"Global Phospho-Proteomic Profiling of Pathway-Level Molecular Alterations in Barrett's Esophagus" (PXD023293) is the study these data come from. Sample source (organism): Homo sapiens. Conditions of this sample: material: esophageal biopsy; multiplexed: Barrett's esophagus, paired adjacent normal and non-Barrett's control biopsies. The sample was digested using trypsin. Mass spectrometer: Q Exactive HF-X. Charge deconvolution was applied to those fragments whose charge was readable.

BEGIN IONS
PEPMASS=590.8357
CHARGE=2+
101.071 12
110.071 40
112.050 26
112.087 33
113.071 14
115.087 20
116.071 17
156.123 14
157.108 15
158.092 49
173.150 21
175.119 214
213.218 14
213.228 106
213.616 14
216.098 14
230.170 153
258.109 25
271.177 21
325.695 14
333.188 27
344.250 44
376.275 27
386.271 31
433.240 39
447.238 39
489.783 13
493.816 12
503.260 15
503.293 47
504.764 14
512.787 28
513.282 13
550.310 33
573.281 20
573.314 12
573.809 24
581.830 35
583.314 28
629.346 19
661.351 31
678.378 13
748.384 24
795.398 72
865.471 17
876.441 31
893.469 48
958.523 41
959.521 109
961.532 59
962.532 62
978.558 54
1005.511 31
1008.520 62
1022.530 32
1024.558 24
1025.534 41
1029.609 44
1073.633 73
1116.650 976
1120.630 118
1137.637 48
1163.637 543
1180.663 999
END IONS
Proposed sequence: (+229.16)-RYESQLR
How sure: 0.85
PTMs: a TMT 6/10/11-plex tag on the N-terminus; Monoisotopic mass: 1179.6563 Da; Precursor error: +0.5 ppm; Share of listed intensity explained: 38%; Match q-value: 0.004; Protein's organism: Homo sapiens; Neutral mass: 1179.657 Da
Fragment ions:
175.12,y1
503.29,y4
795.40,y6
386.27,b1
678.38,b3
893.47,b5
447.24,b5^2
157.11,y1-H2O
158.09,y1-NH3
271.18,y2-NH3
661.35,b3-NH3
748.38,b4-NH3
876.44,b5-NH3
865.47,a5
581.83,precursor-H2O^2
1180.66,precursor
101.07,Imm-Q
112.09,Imm-R-NH3
230.17,tag ion